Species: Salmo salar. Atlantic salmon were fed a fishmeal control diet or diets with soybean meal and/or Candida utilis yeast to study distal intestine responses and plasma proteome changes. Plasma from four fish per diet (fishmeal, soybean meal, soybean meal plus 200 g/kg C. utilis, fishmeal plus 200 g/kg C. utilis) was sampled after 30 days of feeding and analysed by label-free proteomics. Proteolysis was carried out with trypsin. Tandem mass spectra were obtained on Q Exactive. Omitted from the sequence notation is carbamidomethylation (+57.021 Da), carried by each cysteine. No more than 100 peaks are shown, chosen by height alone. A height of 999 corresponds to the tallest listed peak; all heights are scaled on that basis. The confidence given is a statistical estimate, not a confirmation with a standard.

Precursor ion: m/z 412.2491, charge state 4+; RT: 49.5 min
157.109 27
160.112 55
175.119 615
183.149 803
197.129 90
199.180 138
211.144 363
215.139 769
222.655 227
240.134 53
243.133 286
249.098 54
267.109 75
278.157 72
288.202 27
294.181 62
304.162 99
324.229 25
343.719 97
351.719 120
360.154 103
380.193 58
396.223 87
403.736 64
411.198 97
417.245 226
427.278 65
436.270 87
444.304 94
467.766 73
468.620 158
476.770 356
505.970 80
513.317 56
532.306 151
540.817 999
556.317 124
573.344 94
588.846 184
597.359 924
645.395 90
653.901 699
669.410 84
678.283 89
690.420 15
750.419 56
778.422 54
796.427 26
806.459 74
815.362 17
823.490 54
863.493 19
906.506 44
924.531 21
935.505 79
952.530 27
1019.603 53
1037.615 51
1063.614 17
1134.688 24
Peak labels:
- y8++, 540.82
- y9++, 597.36
- internal PL-CO, 183.15
- a2+, 215.14
- y10++, 653.90
- y1+, 175.12
- internal PL, 211.14
- y7++, 476.77
- b2+, 243.13
- y3++, 222.66
- y9-NH3++, 588.85
- y11+++, 468.62
- y8-NH3++, 532.31
- y4-NH3+, 556.32
- y11++++, 351.72
- y5++, 343.72
- y3+, 444.30
- y4+, 573.34
- y10+++, 436.27
- y5-NH3+, 669.41
- y7-NH3+, 935.51
- internal EH, 267.11
- b7-NH3+, 806.46
- y7-H2O++, 467.77
- y3-NH3+, 427.28
- b7-NH3++, 403.74
- internal EHI, 380.19
- b7+, 823.49
- internal EH-H2O, 249.10
- y7+, 952.53
- y1-H2O+, 157.11
- internal PLI, 324.23
Leading candidate: LEPLIKEHIELRR
P(correct): 99%
Close rivals: none
Formula: C74H128N22O20
Calculated monoisotopic mass: 1644.9675 Da
Precursor error: -0.1 ppm
Bond coverage: 10 of 12
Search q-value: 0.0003
Measured neutral mass: 1644.967 Da